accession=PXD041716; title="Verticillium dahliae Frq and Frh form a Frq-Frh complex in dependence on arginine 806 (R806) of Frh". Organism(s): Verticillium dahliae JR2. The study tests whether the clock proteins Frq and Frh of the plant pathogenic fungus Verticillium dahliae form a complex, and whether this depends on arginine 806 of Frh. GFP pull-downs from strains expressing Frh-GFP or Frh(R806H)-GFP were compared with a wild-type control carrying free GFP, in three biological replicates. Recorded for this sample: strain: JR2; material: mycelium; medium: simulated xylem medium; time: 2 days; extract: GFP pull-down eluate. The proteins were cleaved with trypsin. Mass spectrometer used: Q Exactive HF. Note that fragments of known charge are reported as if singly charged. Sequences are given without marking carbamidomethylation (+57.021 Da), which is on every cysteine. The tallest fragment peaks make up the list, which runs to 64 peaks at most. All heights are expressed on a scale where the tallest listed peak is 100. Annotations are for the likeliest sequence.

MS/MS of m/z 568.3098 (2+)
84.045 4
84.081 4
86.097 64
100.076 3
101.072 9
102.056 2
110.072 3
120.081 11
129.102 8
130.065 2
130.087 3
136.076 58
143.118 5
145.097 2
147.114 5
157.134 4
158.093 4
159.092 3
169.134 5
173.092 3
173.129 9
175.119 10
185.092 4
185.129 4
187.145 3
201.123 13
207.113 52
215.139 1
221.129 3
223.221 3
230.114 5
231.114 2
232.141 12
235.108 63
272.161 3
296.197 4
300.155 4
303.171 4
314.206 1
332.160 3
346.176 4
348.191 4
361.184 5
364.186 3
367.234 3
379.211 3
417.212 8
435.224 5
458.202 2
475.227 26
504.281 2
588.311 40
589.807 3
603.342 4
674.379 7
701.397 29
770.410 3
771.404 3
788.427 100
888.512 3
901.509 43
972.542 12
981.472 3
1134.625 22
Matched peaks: y1 +R 175.119, y2 +G 232.141, y3 +E 361.184, y4 +N 475.227, y5 +L 588.311, y6 +L 701.397, y7 +S 788.427, y8 +I 901.509, y9 +A 972.542, b2 +YA 235.108, b3 +I 348.191, b4 +S 435.224, y1-NH3 158.093, y4-NH3 458.202, y7-H2O 770.410, y7-NH3 771.404, b4-H2O 417.212, a2 207.113, int. AI-CO 157.134, int. IS-CO 173.129, int. AI 185.129, int. IS 201.123, int. AIS 272.161, int. ISL-H2O 296.197, int. ISL 314.206, Imm-E-H2O 84.045, Imm-L/I 86.097, Imm-E 102.056, Imm-Y 136.076
Leading candidate: YAISLLNEGR (confidence 99%)
Modified residues: none
Calculated mass: 1134.6033 Da
Precursor error: +1.5 ppm
Bond coverage: 9 of 9
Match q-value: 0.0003
Measured neutral mass: 1134.605 Da
Residues the ladder does not order: none